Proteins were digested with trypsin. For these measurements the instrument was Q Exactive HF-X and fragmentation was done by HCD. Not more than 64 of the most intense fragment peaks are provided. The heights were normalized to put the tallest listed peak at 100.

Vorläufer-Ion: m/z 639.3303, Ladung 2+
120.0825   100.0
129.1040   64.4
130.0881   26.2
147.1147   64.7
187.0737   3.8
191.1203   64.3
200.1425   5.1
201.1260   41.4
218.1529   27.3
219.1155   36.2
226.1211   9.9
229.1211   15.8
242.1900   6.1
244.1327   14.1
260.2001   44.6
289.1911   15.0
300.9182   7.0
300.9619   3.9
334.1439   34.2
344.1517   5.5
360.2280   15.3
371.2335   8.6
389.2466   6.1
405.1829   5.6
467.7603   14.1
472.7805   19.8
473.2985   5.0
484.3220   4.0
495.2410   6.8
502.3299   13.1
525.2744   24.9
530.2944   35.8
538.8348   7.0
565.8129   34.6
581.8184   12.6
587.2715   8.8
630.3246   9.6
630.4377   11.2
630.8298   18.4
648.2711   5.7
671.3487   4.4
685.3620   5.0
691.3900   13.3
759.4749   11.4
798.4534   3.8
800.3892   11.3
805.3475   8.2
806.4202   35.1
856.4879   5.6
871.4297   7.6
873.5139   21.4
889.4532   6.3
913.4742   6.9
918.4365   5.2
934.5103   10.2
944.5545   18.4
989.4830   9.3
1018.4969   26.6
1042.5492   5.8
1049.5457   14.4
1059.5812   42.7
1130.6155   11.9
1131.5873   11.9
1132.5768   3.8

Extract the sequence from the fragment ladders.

Precursor at m/z 639.3303 and 2+, hence neutral mass 1276.646 Da.

The y series is read from the C-terminus and starts from water plus a proton (19.018):
y1 147.1147: +128.0969 = K
y2 218.1529: +71.0382 = A
y3 289.1911: +71.0382 = A
y4 360.2280: +71.0369 = A
y(n) 691.3900: +331.1620 = a gap (residues unknown)
y(n) 806.4202: +115.0302 = D
y(n) 934.5103: +128.0901 = K
y(n) 1049.5457: +115.0354 = D
From the last y ion up to MH+: 228.11 = a gap (could be D + L/I, or E + V, or M + P, in either order)

b ions read from the N-terminal end; the starting point is a proton (1.007):
b2 229.1211: +228.1138 = a gap (could be D + L/I, or E + V, in either order)
b3 344.1517: +115.0306 = D
b5 587.2715: +243.1198 = a gap (could be D + K, or G + W, or R + S, in either order)
b7 805.3475: +218.0760 = a gap (could be A + M(+15.99), or M + S, in either order)
b8 918.4365: +113.0890 = L/I
b9 989.4830: +71.0465 = A
Whole peptide (MH+, less water) minus the last b ion: 270.16 = a gap (could be N + R, in either order)

So far the sequence reads <228.1138>DKD<218.0760>LAAAK, with masses in place of the unread parts. Each L may be isoleucine.

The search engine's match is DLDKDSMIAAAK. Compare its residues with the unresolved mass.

DL weighs 228.111, for the gap of 228.1138.
SM weighs 218.073, for the gap of 218.0760.
Peptide mass: 1276.633 Da (calculated).

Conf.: confident
Ion assignments:
* 147.1147 = y1
* 218.1529 = y2
* 289.1911 = y3
* 360.2280 = y4
* 691.3900 = y7
* 806.4202 = y8
* 934.5103 = y9
* 467.7603 = y9++
* 1049.5457 = y10
* 525.2744 = y10++
* 581.8184 = y11++
* 229.1211 = b2
* 344.1517 = b3
* 587.2715 = b5
* 805.3475 = b7
* 918.4365 = b8
* 989.4830 = b9
* 495.2410 = b9++
* 129.1040 = y1-H2O
* 130.0881 = y1-NH3
* 200.1425 = y2-H2O
* 201.1260 = a2
* 630.3246 = parent-H2O++
Probable co-eluting peptide: FADANEKLEIK, charge 2, m/z 639.35; its peaks: b2 219.1155, y2 260.2001, b3 334.1439, y3 389.2466, b4 405.1829, y4 502.3299, b6 648.2711, y6 759.4749, y7 873.5139, b8 889.4532, y8 944.5545, b9 1018.4969, y9 1059.5812, y10 1130.6155, b10 1131.5873